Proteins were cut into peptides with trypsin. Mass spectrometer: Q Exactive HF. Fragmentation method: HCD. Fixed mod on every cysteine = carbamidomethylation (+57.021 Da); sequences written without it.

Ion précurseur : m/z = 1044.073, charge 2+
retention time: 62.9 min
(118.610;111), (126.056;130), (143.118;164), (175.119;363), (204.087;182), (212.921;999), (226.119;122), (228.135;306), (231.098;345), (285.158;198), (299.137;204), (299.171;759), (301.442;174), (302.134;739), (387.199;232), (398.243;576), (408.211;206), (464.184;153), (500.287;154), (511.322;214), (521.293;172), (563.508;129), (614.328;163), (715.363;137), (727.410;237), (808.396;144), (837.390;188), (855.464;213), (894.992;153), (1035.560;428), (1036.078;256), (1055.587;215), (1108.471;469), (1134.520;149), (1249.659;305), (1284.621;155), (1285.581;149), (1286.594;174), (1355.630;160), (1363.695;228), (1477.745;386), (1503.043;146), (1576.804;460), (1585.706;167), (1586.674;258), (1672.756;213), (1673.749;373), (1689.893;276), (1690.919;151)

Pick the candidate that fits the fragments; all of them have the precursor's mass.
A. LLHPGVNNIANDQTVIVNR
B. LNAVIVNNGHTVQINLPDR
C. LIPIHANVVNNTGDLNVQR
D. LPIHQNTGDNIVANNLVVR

B, which is LNAVIVNNGHTVQINLPDR.

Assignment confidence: firm
Labelled peaks:
| m/z | ion |
|---|---|
| 175.12 | y1+ |
| 228.14 | b2+ |
| 299.17 | b3+ |
| 387.20 | y3+ |
| 398.24 | b4+ |
| 500.29 | y4+ |
| 511.32 | b5+ |
| 614.33 | y5+ |
| 727.41 | y6+ |
| 855.46 | y7+ |
| 894.99 | y16++ |
| 1035.56 | precursor-NH3++ |
| 1055.59 | y9+ |
| 1249.66 | y11+ |
| 1363.70 | y12+ |
| 1477.75 | y13+ |
| 1576.80 | y14+ |
| 1689.89 | y15+ |